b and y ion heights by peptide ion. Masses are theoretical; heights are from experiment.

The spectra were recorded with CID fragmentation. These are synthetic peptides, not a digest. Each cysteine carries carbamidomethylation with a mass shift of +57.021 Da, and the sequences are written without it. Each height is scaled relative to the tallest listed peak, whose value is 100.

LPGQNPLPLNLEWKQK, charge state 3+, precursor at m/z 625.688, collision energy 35
211.144 3 b2+
396.224 3 b4+
416.240 3 y6++
473.261 9 y7++
510.267 24 b5+
578.330 42 y9++
589.346 24 y4+
607.320 9 b6+
683.398 45 y11++
718.388 18 y5+
720.404 33 b7+
740.420 30 y12++
804.449 6 y13++
831.472 6 y6+
832.960 100 y14++
864.975 6 b15++
881.486 42 y15++
930.541 6 b9+
945.515 12 y7+
1044.584 9 b10+
1155.652 21 y9+
1157.668 6 b11+
1286.710 6 b12+

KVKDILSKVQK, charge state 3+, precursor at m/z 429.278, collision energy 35
147.113 4 y1+
228.171 8 b2+
251.671 2 y4++
275.171 2 y2+
292.692 3 b5++
295.187 10 y5++
349.234 12 b6++
351.729 10 y6++
356.266 2 b3+
374.240 12 y3+
392.750 1 b7++
408.271 100 y7++
456.797 5 b8++
465.785 5 y8++
471.293 15 b4+
502.335 7 y4+
506.332 4 b9++
529.832 39 y9++
570.361 33 b10++
579.366 50 y10++
584.377 10 b5+
589.367 47 y5+
697.461 4 b6+
702.451 8 y6+
784.493 3 b7+
815.535 2 y7+
912.588 1 b8+
930.562 3 y8+

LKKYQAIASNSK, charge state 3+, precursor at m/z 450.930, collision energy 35
147.113 1 y1+
234.145 2 y2+
242.186 8 b2+
253.632 2 y5++
310.174 7 y6++
331.205 2 b5++
345.693 2 y7++
348.188 2 y3+
366.724 10 b6++
370.281 2 b3+
409.722 42 y8++
423.266 39 b7++
435.220 23 y4+
458.784 2 b8++
491.254 4 y9++
506.257 100 y5+
533.345 2 b4+
555.301 53 y10++
559.322 4 b10++
602.838 9 b11++
619.341 94 y6+
661.403 4 b5+
690.378 17 y7+
732.440 16 b6+
818.437 1 y8+
981.500 2 y9+